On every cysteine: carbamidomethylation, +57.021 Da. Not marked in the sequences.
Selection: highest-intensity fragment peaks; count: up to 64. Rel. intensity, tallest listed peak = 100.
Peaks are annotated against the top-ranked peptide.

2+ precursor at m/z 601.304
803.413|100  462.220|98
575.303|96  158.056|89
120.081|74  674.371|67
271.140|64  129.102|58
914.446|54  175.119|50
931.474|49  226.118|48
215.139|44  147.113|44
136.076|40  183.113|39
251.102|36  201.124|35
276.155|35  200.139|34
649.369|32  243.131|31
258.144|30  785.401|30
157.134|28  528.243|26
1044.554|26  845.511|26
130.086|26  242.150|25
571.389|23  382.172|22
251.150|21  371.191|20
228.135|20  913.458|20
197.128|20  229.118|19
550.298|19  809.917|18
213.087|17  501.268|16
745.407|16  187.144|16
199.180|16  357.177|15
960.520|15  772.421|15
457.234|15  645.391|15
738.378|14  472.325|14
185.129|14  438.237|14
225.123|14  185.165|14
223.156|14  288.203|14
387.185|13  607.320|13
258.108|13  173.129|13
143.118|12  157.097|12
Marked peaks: {"y1": 147.113, "y2": 276.155, "y4": 462.220, "y5": 575.303, "y6": 674.371, "y7": 803.413, "y8": 931.474, "y9": 1044.554, "b1": 158.056, "b2": 271.140, "b4": 528.243, "y1-18": 129.102, "y1-17": 130.086, "y2-18": 258.144, "y3-18": 387.185, "y7-18": 785.401, "y8-18": 913.458, "y8-17": 914.446, "y8-18^2": 457.234, "b3-17": 382.172, "internal EV-28": 201.124, "internal EV": 229.118, "internal LQ": 242.150, "internal QE": 258.108, "internal QEV": 357.177, "internal LQE": 371.191}
Call: [Carbamyl]-NLQEVLGEEK, probability 0.99
Chemical formula: C50H84N14O20; Matched intensity: 55%; Backbone bonds with an ion: 8 of 9; Protein: Tyrosine--tRNA ligase, cytoplasmic (YARS1, P54577); Position in protein: 17-26; Species: Homo sapiens; Neutral mass: 1200.593 Da; Residues the ladder does not order: G7-E8

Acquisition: Organism: Homo sapiens. Recorded for this sample: run type: fraction series; strain: HEK293; material: cells; dose: 250 µg peptide; fraction: 01. The enzyme used for digestion was trypsin. Fragmentation | HCD.